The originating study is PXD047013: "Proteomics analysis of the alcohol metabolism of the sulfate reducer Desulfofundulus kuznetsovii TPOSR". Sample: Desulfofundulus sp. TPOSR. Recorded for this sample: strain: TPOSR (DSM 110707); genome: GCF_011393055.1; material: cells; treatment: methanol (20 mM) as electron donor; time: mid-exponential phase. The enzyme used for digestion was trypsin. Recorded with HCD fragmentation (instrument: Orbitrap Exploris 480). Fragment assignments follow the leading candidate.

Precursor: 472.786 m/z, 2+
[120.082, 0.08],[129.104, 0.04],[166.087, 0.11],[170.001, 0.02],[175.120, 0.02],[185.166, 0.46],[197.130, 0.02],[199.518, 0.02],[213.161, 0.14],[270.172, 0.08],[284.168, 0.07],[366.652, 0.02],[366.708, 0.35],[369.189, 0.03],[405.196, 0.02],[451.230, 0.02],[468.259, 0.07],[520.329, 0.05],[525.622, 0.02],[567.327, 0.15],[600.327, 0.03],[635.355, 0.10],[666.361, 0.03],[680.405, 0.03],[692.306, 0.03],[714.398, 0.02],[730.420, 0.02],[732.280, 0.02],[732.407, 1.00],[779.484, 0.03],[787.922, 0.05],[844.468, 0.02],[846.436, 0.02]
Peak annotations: 166.087 -> y1 | 520.329 -> y4 | 635.355 -> y5 | 732.407 -> y6 | 366.708 -> y6²⁺ | 213.161 -> b2 | 779.484 -> b7 | 714.398 -> y6-H2O | 185.166 -> a2 | 369.189 -> int PDR | 468.259 -> int PDRV | 567.327 -> int PDRVV | 120.082 -> imm. F
Putative peptide: VLPDRVVF
ID confidence: 0.99
Mods: none; Formula: C45H73N11O11; Theoretical neutral mass: 943.5491 Da; Cleavages seen: 4 of 7; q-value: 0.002; Precursor neutral mass: 943.557 Da